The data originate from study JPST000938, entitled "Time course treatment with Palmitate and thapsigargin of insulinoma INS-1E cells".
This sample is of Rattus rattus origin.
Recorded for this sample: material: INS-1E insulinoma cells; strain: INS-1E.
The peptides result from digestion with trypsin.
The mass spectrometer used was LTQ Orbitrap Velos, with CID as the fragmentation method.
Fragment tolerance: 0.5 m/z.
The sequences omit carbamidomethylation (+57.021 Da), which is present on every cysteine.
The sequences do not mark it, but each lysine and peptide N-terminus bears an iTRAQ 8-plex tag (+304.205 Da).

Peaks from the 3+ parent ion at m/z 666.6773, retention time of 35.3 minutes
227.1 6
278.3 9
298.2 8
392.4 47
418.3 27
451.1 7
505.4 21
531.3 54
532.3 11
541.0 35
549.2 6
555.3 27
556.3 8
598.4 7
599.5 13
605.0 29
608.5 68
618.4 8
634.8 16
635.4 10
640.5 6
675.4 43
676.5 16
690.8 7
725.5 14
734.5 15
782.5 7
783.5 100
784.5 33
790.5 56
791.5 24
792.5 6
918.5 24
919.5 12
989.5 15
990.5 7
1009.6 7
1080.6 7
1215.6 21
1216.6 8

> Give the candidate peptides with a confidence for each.
IHIDPEAQDGSPATSR
Probability: 0.99

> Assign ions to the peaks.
[(278.3, "b2^2"), (392.4, "b4^2"), (418.3, "b1"), (505.4, "b6^2"), (531.3, "y5"), (532.3, "y5 iso1"), (541.0, "b7^2"), (555.3, "b2"), (556.3, "b2 iso1"), (599.5, "y12-H2O^2"), (605.0, "b8^2"), (608.5, "y12^2"), (618.4, "y6"), (640.5, "a3"), (675.4, "y7"), (676.5, "y7 iso1"), (690.8, "b10^2"), (725.5, "b11-H2O^2"), (734.5, "b11^2"), (783.5, "b4"), (784.5, "b4 iso1"), (790.5, "y8"), (791.5, "y8 iso1"), (918.5, "y9"), (919.5, "y9 iso1"), (989.5, "y10"), (990.5, "y10 iso1"), (1009.6, "b6"), (1080.6, "b7"), (1215.6, "y12"), (1216.6, "y12 iso1")]

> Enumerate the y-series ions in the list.
y5, y6, y7, y8, y9, y10 and y12.

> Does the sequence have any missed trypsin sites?
No.

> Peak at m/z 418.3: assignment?
At m/z 418.3 the ion is b1, which denotes the first residue (I), charge 1+.

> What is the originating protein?
PDZ and LIM domain protein 4 (Pdlim4, P36202, Rattus norvegicus), residues 101 to 116.